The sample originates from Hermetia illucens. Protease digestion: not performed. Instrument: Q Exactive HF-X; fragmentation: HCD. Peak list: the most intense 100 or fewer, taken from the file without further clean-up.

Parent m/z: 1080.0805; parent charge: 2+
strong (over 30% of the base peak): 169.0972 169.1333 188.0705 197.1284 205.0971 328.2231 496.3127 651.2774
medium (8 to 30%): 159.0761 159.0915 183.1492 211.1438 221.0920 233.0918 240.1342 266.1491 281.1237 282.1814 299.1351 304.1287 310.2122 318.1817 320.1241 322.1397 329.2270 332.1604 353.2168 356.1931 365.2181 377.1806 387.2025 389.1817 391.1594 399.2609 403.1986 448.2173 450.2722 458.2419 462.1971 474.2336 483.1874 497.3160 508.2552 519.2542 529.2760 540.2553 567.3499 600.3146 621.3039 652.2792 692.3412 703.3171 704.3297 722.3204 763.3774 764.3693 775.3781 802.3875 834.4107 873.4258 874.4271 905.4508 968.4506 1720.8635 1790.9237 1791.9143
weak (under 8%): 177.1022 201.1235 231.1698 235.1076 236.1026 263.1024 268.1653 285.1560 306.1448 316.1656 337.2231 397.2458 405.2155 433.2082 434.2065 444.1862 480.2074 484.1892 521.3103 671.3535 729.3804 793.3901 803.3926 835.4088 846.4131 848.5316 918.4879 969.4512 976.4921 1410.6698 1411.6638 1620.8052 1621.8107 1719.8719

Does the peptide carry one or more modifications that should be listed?
Modifications to report: none.

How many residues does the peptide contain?
Residues: 23.

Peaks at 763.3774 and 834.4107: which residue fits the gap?
The observed gap, 71.0333, agrees with the residue mass of alanine (A), 71.0371.

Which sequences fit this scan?
- AAAYAAPFAAAYTAPIAAPAPVL, 0.99

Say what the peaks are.
y2 at 231.1698 | y3-18 at 310.2122 | y3 at 328.2231 | y3 M+1 at 329.2270 | b4 at 377.1806 | y4 at 399.2609 | b5 at 448.2173 | y5 at 496.3127 | y5 M+1 at 497.3160 | b6 at 519.2542 | y6 at 567.3499 | b8 at 763.3774 | b9 at 834.4107 | b9 M+1 at 835.4088 | y9 at 848.5316 | b10 at 905.4508 | b11 at 976.4921

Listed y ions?
y2, y3, y4, y5, y6 and y9.

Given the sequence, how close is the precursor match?
Expected m/z 1080.0804; deviation +0.1 ppm.

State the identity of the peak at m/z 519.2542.
m/z 519.2542 corresponds to b6, i.e. the first 6 residues (AAAYAA), charge 1+.

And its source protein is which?
Cuticle protein 16.5 (HERILL_LOCUS5705, A0A7R8UL81), residues 105 to 127 (shared; other genes: 2).